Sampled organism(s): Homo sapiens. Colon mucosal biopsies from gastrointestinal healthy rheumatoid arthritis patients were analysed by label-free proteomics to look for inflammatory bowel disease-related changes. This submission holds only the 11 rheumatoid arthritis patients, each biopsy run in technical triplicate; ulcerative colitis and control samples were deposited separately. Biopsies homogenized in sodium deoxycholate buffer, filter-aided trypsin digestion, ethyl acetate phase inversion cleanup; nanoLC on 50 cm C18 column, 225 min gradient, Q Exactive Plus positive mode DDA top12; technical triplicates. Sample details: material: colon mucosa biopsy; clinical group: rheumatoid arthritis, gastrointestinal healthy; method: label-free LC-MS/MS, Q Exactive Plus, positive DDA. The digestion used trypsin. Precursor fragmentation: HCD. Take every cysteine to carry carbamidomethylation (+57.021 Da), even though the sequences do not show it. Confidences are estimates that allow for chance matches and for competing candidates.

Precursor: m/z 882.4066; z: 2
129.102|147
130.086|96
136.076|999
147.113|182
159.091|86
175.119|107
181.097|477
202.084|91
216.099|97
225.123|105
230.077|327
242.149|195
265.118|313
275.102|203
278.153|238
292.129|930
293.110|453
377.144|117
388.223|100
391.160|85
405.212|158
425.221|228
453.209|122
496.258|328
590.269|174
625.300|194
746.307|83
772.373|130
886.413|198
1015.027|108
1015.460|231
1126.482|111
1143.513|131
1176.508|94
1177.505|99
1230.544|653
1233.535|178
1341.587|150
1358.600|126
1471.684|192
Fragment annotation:
* 147.113 = y1
* 278.153 = y2
* 425.221 = y3
* 496.258 = y4
* 625.300 = y5
* 772.373 = y6
* 886.413 = y7
* 1015.460 = y8
* 1143.513 = y9
* 1230.544 = y10
* 1358.600 = y11
* 1471.684 = y12
* 292.129 = b2
* 405.212 = b3
* 129.102 = y1-H2O
* 130.086 = y1-NH3
* 1126.482 = y9-NH3
* 1341.587 = y11-NH3
* 275.102 = b2-NH3
* 216.099 = internal QS
* 242.149 = internal QL
* 391.160 = internal ENF
* 136.076 = Imm-Y
Top candidate: YQLQSQENFEAFMK isolated at M+1
How sure: highly likely
PTMs: none
Explained intensity: 66%
Bond coverage: 12 of 13
Taxon: Homo sapiens
Precursor neutral mass: 1762.799 Da (M+1 peak)